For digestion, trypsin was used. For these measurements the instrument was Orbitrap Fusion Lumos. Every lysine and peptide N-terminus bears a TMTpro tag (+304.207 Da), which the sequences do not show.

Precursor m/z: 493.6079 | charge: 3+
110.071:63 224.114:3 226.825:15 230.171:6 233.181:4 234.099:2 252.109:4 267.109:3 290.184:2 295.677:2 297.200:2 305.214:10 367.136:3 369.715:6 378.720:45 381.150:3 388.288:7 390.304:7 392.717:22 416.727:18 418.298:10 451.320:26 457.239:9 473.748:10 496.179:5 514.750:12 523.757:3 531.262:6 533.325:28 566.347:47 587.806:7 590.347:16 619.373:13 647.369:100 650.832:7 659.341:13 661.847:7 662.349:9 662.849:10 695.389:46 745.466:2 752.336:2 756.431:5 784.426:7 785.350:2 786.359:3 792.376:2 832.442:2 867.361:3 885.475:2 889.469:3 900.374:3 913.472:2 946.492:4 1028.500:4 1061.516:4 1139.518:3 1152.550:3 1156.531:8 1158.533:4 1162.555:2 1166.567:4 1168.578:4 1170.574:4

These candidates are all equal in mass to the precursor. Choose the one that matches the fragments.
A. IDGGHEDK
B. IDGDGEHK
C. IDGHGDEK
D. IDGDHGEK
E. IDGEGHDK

The answer is A, IDGGHEDK.

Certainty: high, 99%
Fragment annotation:
110.071  immonium H
252.109  int(GGH)
267.109  int(HE)
305.214  cleaved tag
367.136  int(DGGH)
381.150  int(GGHE)
390.304  a1
392.717  b5^2+
416.727  y4^2+
418.298  b1
451.320  y1
457.239  b6^2+
473.748  y6^2+
514.750  b7^2+
531.262  y7^2+
533.325  b2
566.347  y2
590.347  b3
619.373  a4
647.369  b4
695.389  y3
756.431  a5
784.426  b5
832.442  y4
885.475  a6
889.469  y5
913.472  b6
946.492  y6
1028.500  b7
1061.516  y7